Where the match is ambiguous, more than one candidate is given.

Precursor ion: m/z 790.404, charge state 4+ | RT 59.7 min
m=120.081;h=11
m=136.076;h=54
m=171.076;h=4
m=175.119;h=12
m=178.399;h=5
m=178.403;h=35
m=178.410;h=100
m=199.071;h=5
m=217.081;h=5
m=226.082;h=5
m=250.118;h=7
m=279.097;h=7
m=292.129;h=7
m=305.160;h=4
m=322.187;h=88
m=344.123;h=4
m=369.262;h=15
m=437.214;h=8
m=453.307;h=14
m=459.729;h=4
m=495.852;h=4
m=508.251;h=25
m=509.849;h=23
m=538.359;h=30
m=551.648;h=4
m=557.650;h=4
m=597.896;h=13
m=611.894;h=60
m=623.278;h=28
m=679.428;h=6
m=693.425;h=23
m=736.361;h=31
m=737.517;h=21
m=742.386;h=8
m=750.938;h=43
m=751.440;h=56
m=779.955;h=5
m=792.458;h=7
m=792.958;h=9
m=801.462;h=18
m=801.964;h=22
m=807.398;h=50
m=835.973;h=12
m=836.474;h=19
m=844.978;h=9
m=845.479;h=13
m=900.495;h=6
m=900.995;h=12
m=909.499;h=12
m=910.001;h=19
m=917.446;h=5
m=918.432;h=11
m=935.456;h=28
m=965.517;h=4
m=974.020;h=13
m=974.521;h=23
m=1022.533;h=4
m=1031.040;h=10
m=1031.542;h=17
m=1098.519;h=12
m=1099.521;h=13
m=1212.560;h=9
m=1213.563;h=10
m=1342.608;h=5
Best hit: (+304.21)-K(+304.21)PALGFYDTSEENYQALDADFR (0.99)
Formula: C130[13C]14H214N30[15N]4O45
Explained intensity: 81%
Bonds covered: 20 of 21
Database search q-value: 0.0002
Organism: Homo sapiens
Observed mass: 3157.587 Da
Stretches of unproven order: P2-A3
Fragment assignments:
m/z 120.081: immonium F
m/z 136.076: immonium Y
m/z 175.119: y1
m/z 199.071: internal DT-18
m/z 217.081: internal DT
m/z 279.097: internal YD
m/z 292.129: internal YQ
m/z 305.160: y2-17
m/z 322.187: y2
m/z 369.262: b1^2+
m/z 437.214: y3
m/z 453.307: b3^2+
m/z 508.251: y4
m/z 509.849: b4^2+
m/z 538.359: b5^2+
m/z 611.894: b6^2+
m/z 623.278: y5
m/z 693.425: b7^2+
m/z 736.361: y6
m/z 737.517: b1
m/z 750.938: b8^2+
m/z 751.440: b8^2+ M+1
m/z 792.458: b9-18^2+
m/z 792.958: b9-18^2+ M+1
m/z 801.462: b9^2+
m/z 801.964: b9^2+ M+1
m/z 807.398: y7
m/z 835.973: b10-18^2+
m/z 836.474: b10-18^2+ M+1
m/z 844.978: b10^2+
m/z 845.479: b10^2+ M+1
m/z 900.495: b11-18^2+
m/z 900.995: b11-18^2+ M+1
m/z 909.499: b11^2+
m/z 910.001: b11^2+ M+1
m/z 917.446: y8-18
m/z 918.432: y8-17
m/z 935.456: y8
m/z 974.020: b12^2+
m/z 974.521: b12^2+ M+1
m/z 1022.533: b13-17^2+
m/z 1031.040: b13^2+
m/z 1031.542: b13^2+ M+1
m/z 1098.519: y9
m/z 1099.521: y9 M+1
m/z 1212.560: y10
m/z 1213.563: y10 M+1

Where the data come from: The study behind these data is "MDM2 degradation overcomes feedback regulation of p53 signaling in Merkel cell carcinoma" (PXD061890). The sample was prepared from Homo sapiens. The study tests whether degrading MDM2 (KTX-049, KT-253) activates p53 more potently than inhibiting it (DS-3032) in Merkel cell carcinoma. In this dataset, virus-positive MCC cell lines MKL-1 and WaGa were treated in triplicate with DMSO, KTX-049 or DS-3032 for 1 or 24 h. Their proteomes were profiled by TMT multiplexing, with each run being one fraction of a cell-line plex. Protein cleavage by trypsin. MS/MS on Orbitrap Fusion Lumos, fragmentation by HCD.